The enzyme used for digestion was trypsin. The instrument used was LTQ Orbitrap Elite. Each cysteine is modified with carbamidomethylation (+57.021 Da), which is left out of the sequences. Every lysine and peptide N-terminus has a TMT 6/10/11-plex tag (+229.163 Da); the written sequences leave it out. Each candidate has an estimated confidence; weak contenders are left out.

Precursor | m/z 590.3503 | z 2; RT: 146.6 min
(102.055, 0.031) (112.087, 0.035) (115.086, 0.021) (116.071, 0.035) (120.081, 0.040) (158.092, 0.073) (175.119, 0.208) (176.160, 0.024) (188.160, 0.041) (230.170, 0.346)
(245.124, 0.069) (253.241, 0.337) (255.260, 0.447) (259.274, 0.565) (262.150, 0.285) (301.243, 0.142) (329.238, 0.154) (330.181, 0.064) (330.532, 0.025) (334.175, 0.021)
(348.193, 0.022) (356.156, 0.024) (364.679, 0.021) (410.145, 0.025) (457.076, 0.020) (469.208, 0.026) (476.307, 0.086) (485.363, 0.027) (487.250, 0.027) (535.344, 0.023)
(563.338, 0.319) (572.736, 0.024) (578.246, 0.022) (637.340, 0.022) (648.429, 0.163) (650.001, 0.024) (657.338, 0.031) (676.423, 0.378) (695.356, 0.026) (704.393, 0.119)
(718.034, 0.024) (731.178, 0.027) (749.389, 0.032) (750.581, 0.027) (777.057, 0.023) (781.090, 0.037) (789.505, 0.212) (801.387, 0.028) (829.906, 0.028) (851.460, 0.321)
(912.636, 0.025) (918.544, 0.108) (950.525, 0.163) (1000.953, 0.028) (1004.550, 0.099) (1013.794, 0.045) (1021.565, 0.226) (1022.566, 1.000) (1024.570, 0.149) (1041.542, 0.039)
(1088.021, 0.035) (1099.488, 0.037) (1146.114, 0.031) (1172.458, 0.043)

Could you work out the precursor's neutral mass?
Result 1178.686 Da; calc: (m/z − 1.00728) × 2.

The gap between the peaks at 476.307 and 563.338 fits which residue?
The difference is 87.031, which corresponds to serine (S), residue mass 87.032.

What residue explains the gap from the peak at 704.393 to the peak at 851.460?
A residue mass of 147.068, that of phenylalanine (F), matches the observed gap of 147.067.

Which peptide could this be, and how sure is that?
VFSILESR (very strong, 99%)

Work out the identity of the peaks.
676.42 b4, 230.17 tag ion, 851.46 y7, 563.34 b3, 262.15 y2, 789.51 b5, 175.12 y1, 648.43 a4, 329.24 b1, 301.24 a1, 704.39 y6, 918.54 b6, 476.31 b2, 158.09 y1-NH3, 245.12 y2-NH3, 330.18 internal FSI-H2O, 120.08 immonium F, 112.09 immonium R-NH3, 102.06 immonium E, 487.25 y4-NH3, 535.34 a3, 348.19 internal FSI

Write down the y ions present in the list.
y1, y2, y6 and y7.